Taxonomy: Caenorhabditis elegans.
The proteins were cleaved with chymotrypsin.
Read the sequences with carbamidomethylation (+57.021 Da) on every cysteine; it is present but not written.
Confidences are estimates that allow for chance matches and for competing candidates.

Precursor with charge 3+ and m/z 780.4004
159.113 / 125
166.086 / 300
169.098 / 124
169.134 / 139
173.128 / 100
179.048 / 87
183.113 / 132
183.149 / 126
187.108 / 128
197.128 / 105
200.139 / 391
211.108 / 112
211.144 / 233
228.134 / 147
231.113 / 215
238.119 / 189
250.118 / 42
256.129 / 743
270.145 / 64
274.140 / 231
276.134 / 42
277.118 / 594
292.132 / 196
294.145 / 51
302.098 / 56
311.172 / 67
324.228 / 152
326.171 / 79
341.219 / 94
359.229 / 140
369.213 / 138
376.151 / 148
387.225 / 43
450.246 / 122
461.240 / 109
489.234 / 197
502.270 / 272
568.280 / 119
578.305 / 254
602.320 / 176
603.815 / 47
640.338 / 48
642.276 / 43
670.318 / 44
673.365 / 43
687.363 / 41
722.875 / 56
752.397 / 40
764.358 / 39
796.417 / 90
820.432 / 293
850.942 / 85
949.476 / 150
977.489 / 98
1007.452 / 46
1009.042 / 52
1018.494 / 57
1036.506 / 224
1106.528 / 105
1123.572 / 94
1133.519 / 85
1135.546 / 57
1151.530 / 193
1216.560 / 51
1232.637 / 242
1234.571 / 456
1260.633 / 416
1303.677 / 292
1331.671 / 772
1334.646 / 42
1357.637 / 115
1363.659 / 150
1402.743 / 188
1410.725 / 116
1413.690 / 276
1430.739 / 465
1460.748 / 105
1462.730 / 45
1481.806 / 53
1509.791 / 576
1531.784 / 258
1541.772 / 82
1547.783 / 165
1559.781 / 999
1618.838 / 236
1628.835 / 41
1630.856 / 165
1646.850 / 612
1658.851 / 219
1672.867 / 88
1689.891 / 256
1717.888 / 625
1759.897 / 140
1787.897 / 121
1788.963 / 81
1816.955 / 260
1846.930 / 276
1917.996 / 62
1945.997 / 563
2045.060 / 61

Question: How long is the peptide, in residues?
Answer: It has 21 residues.

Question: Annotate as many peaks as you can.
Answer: 166.09 = y1; 187.11 = b2; 274.14 = b3; 387.23 = b4; 1509.79 = b14; 1646.85 = b15; 1717.89 = b16; 1816.96 = b17; 1946.00 = b18; 2045.06 = b19; 277.12 = y2-H2O; 169.10 = b2-H2O; 256.13 = b3-H2O; 369.21 = b4-H2O; 1628.84 = b15-H2O; 850.94 = b16-NH3 2+; 159.11 = a2; 359.23 = a4; 1689.89 = a16; 1788.96 = a17; 1918.00 = a18

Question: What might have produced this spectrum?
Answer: VSSLPVKEGERPTEHAVEVEF, probability 99%

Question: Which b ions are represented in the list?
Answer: b2, b3, b4, b14, b15, b16, b17, b18 and b19.

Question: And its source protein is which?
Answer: Propionyl-CoA carboxylase alpha chain, mitochondrial (pcca-1, Q19842), residues 550 to 570.